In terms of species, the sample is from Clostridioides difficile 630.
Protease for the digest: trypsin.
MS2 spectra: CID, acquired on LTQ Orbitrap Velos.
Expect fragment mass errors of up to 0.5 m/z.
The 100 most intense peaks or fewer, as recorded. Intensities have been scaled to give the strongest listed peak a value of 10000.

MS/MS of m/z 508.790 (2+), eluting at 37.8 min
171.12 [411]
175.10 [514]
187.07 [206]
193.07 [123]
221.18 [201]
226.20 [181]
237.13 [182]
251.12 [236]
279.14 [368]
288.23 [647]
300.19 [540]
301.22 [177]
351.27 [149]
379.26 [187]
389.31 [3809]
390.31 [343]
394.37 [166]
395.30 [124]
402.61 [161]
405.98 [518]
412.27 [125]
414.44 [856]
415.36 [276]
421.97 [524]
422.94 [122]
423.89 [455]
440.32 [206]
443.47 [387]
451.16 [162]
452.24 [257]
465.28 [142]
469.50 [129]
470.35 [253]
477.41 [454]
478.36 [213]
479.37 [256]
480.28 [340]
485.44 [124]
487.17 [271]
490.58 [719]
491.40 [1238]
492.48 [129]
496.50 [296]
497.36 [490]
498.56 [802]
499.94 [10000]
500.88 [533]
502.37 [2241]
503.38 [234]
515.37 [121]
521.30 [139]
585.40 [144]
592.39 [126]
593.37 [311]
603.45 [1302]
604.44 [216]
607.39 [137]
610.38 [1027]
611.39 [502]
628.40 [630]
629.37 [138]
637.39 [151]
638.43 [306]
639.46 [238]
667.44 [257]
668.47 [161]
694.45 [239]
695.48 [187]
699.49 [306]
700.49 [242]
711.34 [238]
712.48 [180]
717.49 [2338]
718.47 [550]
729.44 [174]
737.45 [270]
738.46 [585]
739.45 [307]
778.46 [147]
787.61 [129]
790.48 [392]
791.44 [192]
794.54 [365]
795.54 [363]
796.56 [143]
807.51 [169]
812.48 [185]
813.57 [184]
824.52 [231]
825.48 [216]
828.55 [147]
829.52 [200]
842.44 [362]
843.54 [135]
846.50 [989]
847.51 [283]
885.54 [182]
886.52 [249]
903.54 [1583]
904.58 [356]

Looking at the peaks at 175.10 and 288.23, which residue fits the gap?
The step is 113.13; leucine or isoleucine (L/I) has residue mass 113.08 and matches it.

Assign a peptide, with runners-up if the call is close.
LGENTITIR
Confidence: 0.99

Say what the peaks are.
* 171.12 = b2
* 175.10 = y1
* 288.23 = y2
* 300.19 = b3
* 389.31 = y3
* 390.31 = y3+i
* 414.44 = b4
* 415.36 = b4+i
* 497.36 = b5-H2O
* 499.94 = p-H2O^2
* 502.37 = y4
* 503.38 = y4+i
* 603.45 = y5
* 604.44 = y5+i
* 610.38 = b6-H2O
* 628.40 = b6
* 629.37 = b6+i
* 699.49 = y6-H2O
* 711.34 = b7-H2O
* 717.49 = y6
* 718.47 = y6+i
* 824.52 = b8-H2O
* 829.52 = y7-NH3
* 842.44 = b8
* 843.54 = b8+i
* 846.50 = y7
* 847.51 = y7+i
* 886.52 = y8-NH3
* 903.54 = y8
* 904.58 = y8+i

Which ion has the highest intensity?
Peak m/z 499.94 -> p-H2O^2: the whole peptide after loss of water.

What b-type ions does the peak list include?
b2, b3, b4, b6 and b8.

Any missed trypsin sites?
None.

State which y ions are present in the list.
y1, y2, y3, y4, y5, y6, y7 and y8.